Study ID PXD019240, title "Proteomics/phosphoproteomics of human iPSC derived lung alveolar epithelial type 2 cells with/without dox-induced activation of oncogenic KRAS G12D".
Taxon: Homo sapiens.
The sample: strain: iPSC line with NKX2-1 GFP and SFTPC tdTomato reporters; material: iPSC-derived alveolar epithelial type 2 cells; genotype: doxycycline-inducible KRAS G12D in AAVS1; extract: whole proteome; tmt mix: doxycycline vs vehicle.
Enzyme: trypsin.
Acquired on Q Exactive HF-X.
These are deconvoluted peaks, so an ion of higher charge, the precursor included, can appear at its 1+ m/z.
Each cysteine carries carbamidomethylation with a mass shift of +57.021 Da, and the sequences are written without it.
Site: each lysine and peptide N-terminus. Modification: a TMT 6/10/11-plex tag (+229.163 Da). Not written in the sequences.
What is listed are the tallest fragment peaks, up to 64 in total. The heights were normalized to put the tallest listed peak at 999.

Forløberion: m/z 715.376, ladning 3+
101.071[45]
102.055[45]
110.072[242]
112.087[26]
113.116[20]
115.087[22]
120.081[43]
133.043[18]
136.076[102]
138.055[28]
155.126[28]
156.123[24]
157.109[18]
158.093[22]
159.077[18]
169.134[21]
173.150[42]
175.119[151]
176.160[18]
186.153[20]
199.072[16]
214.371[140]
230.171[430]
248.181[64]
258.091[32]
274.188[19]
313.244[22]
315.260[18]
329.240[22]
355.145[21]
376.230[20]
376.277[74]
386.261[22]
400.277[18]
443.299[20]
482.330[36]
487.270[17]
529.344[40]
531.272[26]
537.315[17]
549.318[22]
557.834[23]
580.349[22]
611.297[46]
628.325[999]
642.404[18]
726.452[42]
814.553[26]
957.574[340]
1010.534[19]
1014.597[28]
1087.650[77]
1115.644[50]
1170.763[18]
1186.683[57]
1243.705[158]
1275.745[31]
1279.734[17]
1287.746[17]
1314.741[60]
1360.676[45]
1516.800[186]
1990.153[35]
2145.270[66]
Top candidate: LRPFVDGTAGASDPPCVR
ID confidence: firm, 99%
Modifications: only the fixed ones
Elemental formula: C90[13C]4H151N26[15N]O28S
Explained intensity: 66%
Backbone bonds with an ion: 10 of 17
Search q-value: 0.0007
Protein: Kinesin-like protein KIF22 (KIF22, Q14807)
Position in protein: 50-67
Taxon: Homo sapiens
Precursor neutral mass: 2143.106 Da
Stretches of unproven order: L1-D6, S12-D13, P15-C16
Fragment assignments: Imm-R-NH3 (112.087), Imm-F (120.081), Imm-C(cam) (133.043), y1-H2O (157.109), y1-NH3 (158.093), GT internal (159.077), y1 (175.119), cleaved tag (230.171), PC internal (258.091), y2 (274.188), a1 (315.260), PPC internal (355.145), b2-NH3 (482.330), y4 (531.272), b8-H2O(2+) (549.318), y5-NH3 (611.297), y5 (628.325), b4-NH3 (726.452), b6 (957.574), b7 (1014.597), a8 (1087.650), b8 (1115.644), b9 (1186.683), b10 (1243.705), b11 (1314.741), b13 (1516.800)